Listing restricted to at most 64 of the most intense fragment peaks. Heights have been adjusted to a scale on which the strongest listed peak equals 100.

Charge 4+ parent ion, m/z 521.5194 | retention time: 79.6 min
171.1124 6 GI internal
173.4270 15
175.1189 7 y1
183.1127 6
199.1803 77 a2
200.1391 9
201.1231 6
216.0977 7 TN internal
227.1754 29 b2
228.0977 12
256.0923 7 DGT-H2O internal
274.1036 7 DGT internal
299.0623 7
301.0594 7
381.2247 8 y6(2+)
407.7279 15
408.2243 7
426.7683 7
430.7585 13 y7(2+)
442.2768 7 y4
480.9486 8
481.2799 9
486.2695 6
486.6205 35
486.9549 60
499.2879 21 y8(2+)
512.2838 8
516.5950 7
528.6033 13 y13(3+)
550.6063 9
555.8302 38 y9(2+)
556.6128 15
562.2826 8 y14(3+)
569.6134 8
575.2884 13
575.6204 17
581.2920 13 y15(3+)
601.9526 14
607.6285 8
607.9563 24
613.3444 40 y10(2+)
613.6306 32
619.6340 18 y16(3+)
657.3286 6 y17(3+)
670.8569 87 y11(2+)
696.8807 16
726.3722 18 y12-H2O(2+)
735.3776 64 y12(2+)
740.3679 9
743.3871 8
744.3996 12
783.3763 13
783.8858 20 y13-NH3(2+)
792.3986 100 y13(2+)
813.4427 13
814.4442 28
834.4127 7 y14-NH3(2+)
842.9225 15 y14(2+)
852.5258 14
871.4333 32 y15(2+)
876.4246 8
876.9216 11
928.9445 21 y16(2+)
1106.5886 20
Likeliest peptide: ILDGTNEDDLHVYRPGIR (99%)
From protein: TIGR00268 family protein (CLOSTASPAR_05202, C0D7F5); Position in protein: 139-156; Taxon: [Clostridium] asparagiforme; Precursor neutral mass: 2082.048 Da

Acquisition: The sample: material: cell lysate; treatment: vehicle (DMSO); time: 4 h. The peptides come from proteins digested with trypsin. The data come from Orbitrap Fusion.